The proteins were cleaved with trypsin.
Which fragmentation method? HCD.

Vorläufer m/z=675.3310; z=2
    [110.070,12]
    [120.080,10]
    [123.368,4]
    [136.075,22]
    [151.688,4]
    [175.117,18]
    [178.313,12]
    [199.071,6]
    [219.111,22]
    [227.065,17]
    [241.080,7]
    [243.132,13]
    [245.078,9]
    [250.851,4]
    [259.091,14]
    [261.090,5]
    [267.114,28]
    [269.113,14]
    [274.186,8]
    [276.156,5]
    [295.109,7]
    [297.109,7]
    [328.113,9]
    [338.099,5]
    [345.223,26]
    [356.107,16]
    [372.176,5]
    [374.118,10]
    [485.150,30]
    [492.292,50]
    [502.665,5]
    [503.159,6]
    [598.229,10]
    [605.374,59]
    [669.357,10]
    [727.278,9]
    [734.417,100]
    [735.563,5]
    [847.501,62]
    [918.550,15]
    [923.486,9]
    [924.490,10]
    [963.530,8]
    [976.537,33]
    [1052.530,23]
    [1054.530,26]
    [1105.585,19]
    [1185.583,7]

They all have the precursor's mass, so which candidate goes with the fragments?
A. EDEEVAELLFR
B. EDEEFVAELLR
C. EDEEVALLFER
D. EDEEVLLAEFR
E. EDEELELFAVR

Answer: E, EDEELELFAVR.

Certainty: 0.99
Matched peaks:
mz,ion
120.080,immonium F
175.117,y1
219.111,internal FA
227.065,b2-18
241.080,internal EE-18
243.132,internal EL
245.078,b2
259.091,internal EE
274.186,y2
345.223,y3
356.107,b3-18
372.176,internal EEL
374.118,b3
485.150,b4-18
492.292,y4
503.159,b4
598.229,b5-18
605.374,y5
727.278,b6-18
734.417,y6
847.501,y7
976.537,y8
1105.585,y9